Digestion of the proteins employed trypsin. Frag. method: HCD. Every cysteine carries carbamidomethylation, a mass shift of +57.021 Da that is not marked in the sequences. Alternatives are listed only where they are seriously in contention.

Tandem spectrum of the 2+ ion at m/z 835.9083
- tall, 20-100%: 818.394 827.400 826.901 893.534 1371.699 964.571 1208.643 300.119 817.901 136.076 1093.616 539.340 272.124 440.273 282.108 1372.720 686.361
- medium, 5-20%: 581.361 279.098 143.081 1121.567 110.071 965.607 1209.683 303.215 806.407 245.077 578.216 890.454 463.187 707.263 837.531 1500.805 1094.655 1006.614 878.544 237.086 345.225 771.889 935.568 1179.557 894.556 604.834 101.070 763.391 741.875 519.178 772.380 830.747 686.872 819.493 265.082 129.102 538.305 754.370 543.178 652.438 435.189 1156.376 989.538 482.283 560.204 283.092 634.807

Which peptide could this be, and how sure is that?
[Acetyl]-QEYDEAGPSIVHRK
P(correct): 99%
Other possibilities: none

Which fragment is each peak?
101.070 [Imm-Q] | 110.071 [Imm-H] | 129.102 [y1-H2O] | 136.076 [Imm-Y] | 143.081 [a1] | 245.077 [int(DE)] | 272.124 [a2] | 279.098 [int(YD)] | 282.108 [b2-H2O] | 283.092 [b2-NH3] | 300.119 [b2] | 303.215 [y2] | 435.189 [a3] | 440.273 [y3] | 463.187 [b3] | 538.305 [y10-H2O^2+] | 539.340 [y4] | 560.204 [b4-H2O] | 578.216 [b4] | 604.834 [y11^2+] | 652.438 [y5] | 686.361 [y12^2+] | 707.263 [b5] | 741.875 [y13-H2O^2+] | 819.493 [y7-NH3] | 826.901 [prec-H2O^2+] | 827.400 [prec-NH3^2+] | 893.534 [y8] | 964.571 [y9] | 1093.616 [y10] | 1208.643 [y11] | 1371.699 [y12]

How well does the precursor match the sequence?
The mass error is -2.4 ppm, as the calculated m/z is 835.9103.

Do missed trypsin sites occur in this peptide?
After R13; 1 in total.

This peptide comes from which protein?
Actin, alpha skeletal muscle (ACTA1, P68133), residues 362 to 375 (not unique: other genes encoding it, 2).

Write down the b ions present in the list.
b2, b3, b4 and b5.